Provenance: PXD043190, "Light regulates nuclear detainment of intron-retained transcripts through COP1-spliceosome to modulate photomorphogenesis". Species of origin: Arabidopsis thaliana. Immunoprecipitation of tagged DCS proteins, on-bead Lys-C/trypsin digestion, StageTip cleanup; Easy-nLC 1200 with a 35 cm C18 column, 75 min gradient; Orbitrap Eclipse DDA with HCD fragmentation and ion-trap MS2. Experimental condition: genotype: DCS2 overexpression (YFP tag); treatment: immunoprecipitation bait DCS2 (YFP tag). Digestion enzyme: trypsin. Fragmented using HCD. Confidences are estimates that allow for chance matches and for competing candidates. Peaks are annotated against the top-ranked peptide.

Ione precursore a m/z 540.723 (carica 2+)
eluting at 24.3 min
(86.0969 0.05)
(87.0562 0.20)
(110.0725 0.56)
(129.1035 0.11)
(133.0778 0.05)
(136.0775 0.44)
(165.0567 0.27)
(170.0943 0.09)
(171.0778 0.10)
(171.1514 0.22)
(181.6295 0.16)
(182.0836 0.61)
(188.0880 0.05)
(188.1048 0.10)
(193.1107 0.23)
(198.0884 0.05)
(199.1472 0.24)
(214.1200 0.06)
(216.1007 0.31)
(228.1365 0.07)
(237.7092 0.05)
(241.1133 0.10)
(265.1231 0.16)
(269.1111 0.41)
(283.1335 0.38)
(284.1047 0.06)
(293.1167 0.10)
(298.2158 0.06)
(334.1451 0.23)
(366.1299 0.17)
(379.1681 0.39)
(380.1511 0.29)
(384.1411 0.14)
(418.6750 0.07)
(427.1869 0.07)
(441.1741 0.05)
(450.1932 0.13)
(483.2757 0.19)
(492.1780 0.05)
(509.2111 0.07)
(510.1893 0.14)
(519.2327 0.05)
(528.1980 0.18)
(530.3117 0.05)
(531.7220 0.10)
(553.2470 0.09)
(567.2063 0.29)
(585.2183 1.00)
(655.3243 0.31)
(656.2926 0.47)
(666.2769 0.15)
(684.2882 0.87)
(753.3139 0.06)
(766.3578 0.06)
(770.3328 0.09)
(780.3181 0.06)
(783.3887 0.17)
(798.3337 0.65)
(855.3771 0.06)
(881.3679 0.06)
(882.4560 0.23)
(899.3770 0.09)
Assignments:
  182.0836 y1 +Y
  283.1335 y2 +T
  269.1111 b2 +HM
  384.1411 b3 +D
  528.1980 b5 +GS
  585.2183 b6 +G
  684.2882 b7 +V
  798.3337 b8 +N
  899.3770 b9 +T
  450.1932 b9++
  265.1231 y2-H2O
  379.1681 y3-H2O
  380.1511 y3-NH3
  366.1299 b3-H2O
  510.1893 b5-H2O
  567.2063 b6-H2O
  284.1047 b6-H2O++
  666.2769 b7-H2O
  780.3181 b8-H2O
  881.3679 b9-H2O
  241.1133 a2
  656.2926 a7
  770.3328 a8
  188.1048 internal NT-CO
  198.0884 internal NT-H2O
  214.1200 internal VN
  216.1007 internal NT
  87.0562 imm. N
  110.0725 imm. H
  136.0775 imm. Y
Likeliest peptide: HMDGSGVNTY
How sure: 99%
Mods: none
Molecular formula: C44H65N13O17S
Monoisotopic mass: 1079.4342 Da
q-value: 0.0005
Observed mass: 1079.431 Da
Peptide ends: one end was not made by the enzyme